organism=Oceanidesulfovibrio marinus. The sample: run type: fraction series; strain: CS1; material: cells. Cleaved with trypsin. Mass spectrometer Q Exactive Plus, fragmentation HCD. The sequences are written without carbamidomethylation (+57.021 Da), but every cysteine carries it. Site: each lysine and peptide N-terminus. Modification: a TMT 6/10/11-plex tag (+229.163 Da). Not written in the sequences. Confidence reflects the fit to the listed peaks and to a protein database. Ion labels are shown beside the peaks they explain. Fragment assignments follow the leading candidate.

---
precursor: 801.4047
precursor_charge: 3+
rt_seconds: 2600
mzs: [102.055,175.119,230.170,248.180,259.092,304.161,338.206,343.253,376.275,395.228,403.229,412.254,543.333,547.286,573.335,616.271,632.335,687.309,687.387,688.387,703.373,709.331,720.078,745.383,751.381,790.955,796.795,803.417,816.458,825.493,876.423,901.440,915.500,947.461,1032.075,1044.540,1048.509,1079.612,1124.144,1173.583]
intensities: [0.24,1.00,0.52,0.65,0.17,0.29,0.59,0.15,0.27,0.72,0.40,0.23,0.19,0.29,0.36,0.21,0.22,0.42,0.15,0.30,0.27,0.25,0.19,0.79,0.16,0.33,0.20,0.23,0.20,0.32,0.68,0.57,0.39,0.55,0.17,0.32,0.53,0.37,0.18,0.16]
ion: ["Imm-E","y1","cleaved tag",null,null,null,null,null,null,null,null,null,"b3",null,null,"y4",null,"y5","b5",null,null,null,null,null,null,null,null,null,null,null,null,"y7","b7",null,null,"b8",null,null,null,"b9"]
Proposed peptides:
#1 AIESGDLEETNLTIAYYDR: confident
Mods: only the fixed ones | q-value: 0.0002 | Precursor neutral mass: 2401.192 Da | Order not fixed by the main ion series: A1-E3, S4-G5, D6-L7, T10-L12, T13-I14, Y16-D18